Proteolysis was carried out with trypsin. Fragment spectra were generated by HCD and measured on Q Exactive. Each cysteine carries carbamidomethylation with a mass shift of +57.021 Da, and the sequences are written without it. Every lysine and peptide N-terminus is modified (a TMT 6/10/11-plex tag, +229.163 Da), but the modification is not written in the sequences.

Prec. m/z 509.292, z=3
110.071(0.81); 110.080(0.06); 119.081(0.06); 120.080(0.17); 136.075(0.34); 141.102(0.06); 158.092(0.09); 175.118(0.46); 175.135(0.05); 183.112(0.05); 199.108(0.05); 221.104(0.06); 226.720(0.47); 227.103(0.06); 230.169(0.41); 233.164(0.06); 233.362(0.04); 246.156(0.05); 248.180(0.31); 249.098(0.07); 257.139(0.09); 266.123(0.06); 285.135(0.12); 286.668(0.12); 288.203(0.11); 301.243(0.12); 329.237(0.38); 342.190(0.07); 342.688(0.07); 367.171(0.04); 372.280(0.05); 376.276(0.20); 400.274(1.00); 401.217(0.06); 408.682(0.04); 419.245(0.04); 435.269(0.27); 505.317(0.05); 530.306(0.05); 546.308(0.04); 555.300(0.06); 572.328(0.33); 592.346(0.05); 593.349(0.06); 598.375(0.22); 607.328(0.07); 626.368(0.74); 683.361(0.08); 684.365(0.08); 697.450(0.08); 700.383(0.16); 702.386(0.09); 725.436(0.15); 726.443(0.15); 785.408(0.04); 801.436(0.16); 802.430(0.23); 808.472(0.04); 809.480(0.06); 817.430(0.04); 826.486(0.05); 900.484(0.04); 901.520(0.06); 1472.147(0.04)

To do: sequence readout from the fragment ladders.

With a charge of 3+, the precursor at m/z 509.292 amounts to 1524.854 Da as a neutral molecule.

From the C-terminus, the y series, with water plus one proton (19.018) as its origin:
y1 175.118: +156.100 = R
y2 288.203: +113.085 = L/I
y3 435.269: +147.066 = F
y4 572.328: +137.059 = H
y5 700.383: +128.055 = Q
y6 801.436: +101.053 = T
Delta mass, final y ion to intact peptide (MH+): 724.43 = a gap (residues unknown)

b ions, from the N-terminus, starting at a proton (1.007):
b1 329.237: +328.230 = V with the terminal +229.16
b2 400.274: +71.037 = A
b4 626.368: +226.094 = possibly E + P (order not shown)
b5 725.436: +99.068 = V
b6 826.486: +101.050 = T

Together the steps give VA{226.094}VTQHFLR, with each open stretch written as its mass. Read L as L or I.

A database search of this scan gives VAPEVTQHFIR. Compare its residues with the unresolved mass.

PE weighs 226.095, for the gap of 226.094.
Peptide mass: 1524.862 Da (calculated).

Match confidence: firm, 99%
Fragment annotation:
- 175.118: y1 +R
- 288.203: y2 +I
- 435.269: y3 +F
- 572.328: y4 +H
- 286.668: y4++
- 700.383: y5 +Q
- 801.436: y6 +T
- 401.217: y6++
- 329.237: b1 +V
- 400.274: b2 +A
- 626.368: b4 +PE
- 725.436: b5 +V
- 826.486: b6 +T
- 546.308: b8++ +QH
- 158.092: y1-NH3
- 555.300: y4-NH3
- 683.361: y5-NH3
- 342.190: y5-NH3++
- 808.472: b6-H2O
- 301.243: a1
- 372.280: a2
- 598.375: a4
- 697.450: a5
- 199.108: internal PE-CO
- 227.103: internal PE
- 257.139: internal HF-CO
- 266.123: internal QH
- 285.135: internal HF
- 367.171: internal TQH
- 110.071: H immonium
- 120.080: F immonium
- 230.169: whole tag